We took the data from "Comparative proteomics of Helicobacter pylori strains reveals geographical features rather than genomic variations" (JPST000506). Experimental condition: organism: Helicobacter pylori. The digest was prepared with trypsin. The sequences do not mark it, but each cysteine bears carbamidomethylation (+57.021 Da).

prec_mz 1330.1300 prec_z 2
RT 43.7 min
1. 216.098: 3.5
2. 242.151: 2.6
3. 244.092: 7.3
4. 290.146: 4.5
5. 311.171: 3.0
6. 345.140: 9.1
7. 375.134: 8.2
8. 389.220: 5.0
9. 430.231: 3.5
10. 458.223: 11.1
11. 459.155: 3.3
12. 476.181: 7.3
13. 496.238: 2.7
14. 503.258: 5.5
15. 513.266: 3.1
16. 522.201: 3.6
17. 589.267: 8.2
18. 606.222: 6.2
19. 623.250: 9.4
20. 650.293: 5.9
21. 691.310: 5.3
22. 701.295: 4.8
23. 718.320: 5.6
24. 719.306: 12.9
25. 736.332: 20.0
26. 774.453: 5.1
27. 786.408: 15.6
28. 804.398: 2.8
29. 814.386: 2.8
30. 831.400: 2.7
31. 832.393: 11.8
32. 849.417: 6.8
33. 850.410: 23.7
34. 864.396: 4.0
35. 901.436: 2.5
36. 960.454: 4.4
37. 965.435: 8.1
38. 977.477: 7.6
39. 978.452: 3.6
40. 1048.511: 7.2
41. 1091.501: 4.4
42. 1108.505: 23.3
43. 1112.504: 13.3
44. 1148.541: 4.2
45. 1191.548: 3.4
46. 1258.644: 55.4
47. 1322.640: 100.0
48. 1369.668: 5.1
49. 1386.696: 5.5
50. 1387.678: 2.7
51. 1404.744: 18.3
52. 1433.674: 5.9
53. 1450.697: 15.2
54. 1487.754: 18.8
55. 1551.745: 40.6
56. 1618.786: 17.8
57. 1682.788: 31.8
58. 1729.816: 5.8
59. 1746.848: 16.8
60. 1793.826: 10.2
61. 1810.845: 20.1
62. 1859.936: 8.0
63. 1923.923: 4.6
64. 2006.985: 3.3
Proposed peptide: ITNEMFIQMTQPIFDSLM[+15.9949]NVDR
Probability: 0.99
Elemental formula: C115H183N29O37S3 | Stretches of unproven order: I1-E4, P12-I13, S16-L17, N19-V20, D21-R22
Marked peaks: 216.098 (internal TN); 242.151 (internal IQ); 244.092 (internal NE); 290.146 (y2); 311.171 (b3-H2O); 345.140 (internal TNE); 375.134 (internal NEM); 389.220 (internal FIQ); 430.231 (a4); 458.223 (b4); 476.181 (internal TNEM); 503.258 (y4); 522.201 (internal NEMF); 589.267 (b5); 650.293 (y5); 718.320 (b6-H2O); 719.306 (b6-NH3); 736.332 (b6); 786.408 (y7-CH4SO); 831.400 (b7-H2O); 832.393 (b7-NH3); 849.417 (b7); 850.410 (y7); 901.436 (y8-CH4SO); 960.454 (b8-NH3); 965.435 (y8); 977.477 (b8); 1048.511 (y9-CH4SO); 1112.504 (y9); 1191.548 (b10-H2O); 1258.644 (y11-CH4SO); 1322.640 (y11); 1386.696 (y12-CH4SO); 1433.674 (y12-NH3); 1450.697 (y12); 1487.754 (y13-CH4SO); 1551.745 (y13); 1618.786 (y14-CH4SO); 1682.788 (y14); 1746.848 (y15-CH4SO); 1793.826 (y15-NH3); 1810.845 (y15); 1859.936 (y16-CH4SO); 1923.923 (y16)